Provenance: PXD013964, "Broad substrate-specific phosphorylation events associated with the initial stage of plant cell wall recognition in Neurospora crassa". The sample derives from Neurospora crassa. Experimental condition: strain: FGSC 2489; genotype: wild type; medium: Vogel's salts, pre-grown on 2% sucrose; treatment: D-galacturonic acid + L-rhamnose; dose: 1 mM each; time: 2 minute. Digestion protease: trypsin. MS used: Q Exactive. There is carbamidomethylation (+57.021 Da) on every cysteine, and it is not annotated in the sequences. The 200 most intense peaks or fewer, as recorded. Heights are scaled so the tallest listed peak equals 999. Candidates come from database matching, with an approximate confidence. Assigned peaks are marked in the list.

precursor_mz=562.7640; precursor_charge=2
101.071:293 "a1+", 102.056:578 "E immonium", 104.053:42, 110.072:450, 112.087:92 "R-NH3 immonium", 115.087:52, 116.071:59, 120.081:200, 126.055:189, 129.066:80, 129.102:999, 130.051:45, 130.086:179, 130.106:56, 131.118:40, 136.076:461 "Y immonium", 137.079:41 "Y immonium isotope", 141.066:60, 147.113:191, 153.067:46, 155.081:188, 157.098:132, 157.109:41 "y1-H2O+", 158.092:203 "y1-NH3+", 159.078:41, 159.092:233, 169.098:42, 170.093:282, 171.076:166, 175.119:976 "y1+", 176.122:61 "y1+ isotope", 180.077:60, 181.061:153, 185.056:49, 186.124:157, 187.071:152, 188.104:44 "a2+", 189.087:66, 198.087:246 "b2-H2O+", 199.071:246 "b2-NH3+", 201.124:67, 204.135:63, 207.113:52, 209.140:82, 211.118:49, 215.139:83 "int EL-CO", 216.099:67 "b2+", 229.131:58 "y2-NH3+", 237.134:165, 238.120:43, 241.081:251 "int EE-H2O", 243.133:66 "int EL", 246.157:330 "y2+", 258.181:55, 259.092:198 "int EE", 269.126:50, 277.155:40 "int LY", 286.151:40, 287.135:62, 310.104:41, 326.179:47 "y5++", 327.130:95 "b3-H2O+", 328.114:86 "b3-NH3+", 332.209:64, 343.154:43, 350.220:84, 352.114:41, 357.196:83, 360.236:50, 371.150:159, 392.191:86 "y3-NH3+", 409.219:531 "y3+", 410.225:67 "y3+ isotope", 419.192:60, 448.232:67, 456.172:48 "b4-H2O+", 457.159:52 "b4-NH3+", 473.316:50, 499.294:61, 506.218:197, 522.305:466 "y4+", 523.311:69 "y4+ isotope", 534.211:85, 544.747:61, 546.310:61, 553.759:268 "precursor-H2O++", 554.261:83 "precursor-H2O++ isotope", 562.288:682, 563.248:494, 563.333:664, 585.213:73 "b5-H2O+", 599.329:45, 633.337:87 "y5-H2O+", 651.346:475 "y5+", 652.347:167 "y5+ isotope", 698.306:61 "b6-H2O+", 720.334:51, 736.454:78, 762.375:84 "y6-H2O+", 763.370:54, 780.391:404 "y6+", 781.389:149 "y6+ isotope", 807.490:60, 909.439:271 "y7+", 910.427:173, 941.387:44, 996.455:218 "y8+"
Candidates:
* QSEEELYAR (confident, 99%)
Formula: C47H73N13O19
Calculated mass: 1123.5146 Da
Precursor mass error: -1.0 ppm
Protein match: Cell division control protein 3 (NCU08297, V5IMG4)
Measured neutral mass: 1123.513 Da